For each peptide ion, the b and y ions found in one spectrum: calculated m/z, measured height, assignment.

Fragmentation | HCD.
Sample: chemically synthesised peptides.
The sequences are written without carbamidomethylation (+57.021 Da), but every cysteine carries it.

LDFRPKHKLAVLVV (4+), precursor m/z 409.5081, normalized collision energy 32
  118.086   846 y1+
  217.155   46 y2+
  229.118   112 b2+
  435.931   58 b11+++
  473.626   18 b12+++
  511.798   94 b8++
  532.288   105 b4+
  568.340   115 b9++
  603.859   411 b10++
  653.393   999 b11++
  709.935   520 b12++
  757.436   51 b6+
  894.494   69 b7+
  1022.589   54 b8+
  1135.673   27 b9+
  1206.711   25 b10+

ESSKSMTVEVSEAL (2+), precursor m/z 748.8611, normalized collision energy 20
  132.102   79 y1+
  203.139   510 y2+
  217.082   175 b2+
  332.182   118 y3+
  419.214   410 y4+
  490.224   238 b9++
  518.282   240 y5+
  539.758   382 b10++
  583.274   244 b11++
  640.824   53 y12++
  647.325   475 y6+
  647.795   581 b12++
  650.281   139 b6+
  683.314   999 b13++
  746.393   94 y7+
  751.329   108 b7+
  847.441   48 y8+
  850.398   536 b8+
  978.481   39 y9+
  979.440   406 b9+
  1065.513   49 y10+
  1078.509   750 b10+
  1165.541   190 b11+
  1280.640   35 y12+
  1294.583   235 b12+
  1365.620   61 b13+

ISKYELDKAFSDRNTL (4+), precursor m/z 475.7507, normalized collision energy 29
  132.102   999 y1+
  201.123   248 b2+
  233.150   38 y2+
  526.280   62 y9++
  556.618   55 b14+++
  567.293   53 y14+++
  583.794   65 y10++
  590.300   148 b15+++
  596.304   438 y15+++
  621.324   147 b5+
  640.336   76 y11++
  641.838   186 b11++
  704.857   102 y12++
  705.353   220 y6+
  777.402   59 b13++
  786.389   422 y13++
  850.436   35 y14++
  852.421   74 y7+
  923.458   85 y8+